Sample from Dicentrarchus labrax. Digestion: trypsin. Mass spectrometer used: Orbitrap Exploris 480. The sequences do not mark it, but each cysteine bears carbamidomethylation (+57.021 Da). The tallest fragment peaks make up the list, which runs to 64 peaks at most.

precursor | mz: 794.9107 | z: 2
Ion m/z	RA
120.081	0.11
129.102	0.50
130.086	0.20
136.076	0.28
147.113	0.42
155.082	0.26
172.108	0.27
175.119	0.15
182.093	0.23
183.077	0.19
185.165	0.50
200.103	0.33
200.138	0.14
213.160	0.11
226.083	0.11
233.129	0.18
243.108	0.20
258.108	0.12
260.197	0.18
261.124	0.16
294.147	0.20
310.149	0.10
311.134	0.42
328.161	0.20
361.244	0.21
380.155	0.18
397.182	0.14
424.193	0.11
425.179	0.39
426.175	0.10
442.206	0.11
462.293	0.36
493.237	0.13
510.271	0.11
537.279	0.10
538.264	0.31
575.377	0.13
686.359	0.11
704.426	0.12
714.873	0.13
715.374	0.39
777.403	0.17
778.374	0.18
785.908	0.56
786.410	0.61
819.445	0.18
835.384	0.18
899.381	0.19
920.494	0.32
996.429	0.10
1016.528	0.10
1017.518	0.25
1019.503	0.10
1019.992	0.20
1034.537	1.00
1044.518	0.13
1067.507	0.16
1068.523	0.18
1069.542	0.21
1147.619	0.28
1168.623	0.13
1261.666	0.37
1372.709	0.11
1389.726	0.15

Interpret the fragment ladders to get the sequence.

At charge 2+, a precursor m/z of 794.9107 gives a neutral mass of 1587.807 Da.

y ions: C-terminus first, starting mass water plus a proton (19.018):
y1 147.113: +128.095 = K
y2 260.197: +113.084 = L/I
y3 361.244: +101.047 = T
y4 462.293: +101.049 = T
y5 575.377: +113.084 = L/I
y6 704.426: +129.049 = E
y7 819.445: +115.019 = D
y8 920.494: +101.049 = T
y9 1034.537: +114.043 = N
y10 1147.619: +113.082 = L/I
y11 1261.666: +114.047 = N
y12 1389.726: +128.060 = Q
MH+ minus the last y ion: 199.09 = a gap, perhaps A + Q

The b ladder begins at 1.007 (a proton) and is read from the N-terminus:
b2 200.103: +199.096 = a gap, perhaps A + Q
b3 328.161: +128.058 = Q
b4 442.206: +114.045 = N

What the steps support is [199.096 Da]QNLNTDELTTLK; they leave the rest open. L = Leu or Ile.

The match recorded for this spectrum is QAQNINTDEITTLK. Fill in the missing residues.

199.096 = QA (calculated 199.096)
Its calculated mass is 1587.810 Da, and the precursor gives 1587.807.

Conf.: very strong, 99%
What each peak is: 129.10 y1-H2O | 130.09 y1-NH3 | 147.11 y1 | 172.11 a2 | 182.09 b2-H2O | 183.08 b2-NH3 | 200.10 b2 | 243.11 int QN | 260.20 y2 | 310.15 b3-H2O | 311.13 b3-NH3 | 328.16 b3 | 361.24 y3 | 424.19 b4-H2O | 425.18 b4-NH3 | 442.21 b4 | 462.29 y4 | 537.28 b5-H2O | 538.26 b5-NH3 | 575.38 y5 | 686.36 y12-H2O++ | 704.43 y6 | 785.91 prec-H2O++ | 786.41 prec-H2O++ isotope | 819.45 y7 | 920.49 y8 | 996.43 b9-H2O | 1016.53 y9-H2O | 1017.52 y9-NH3 | 1034.54 y9 | 1147.62 y10 | 1261.67 y11 | 1389.73 y12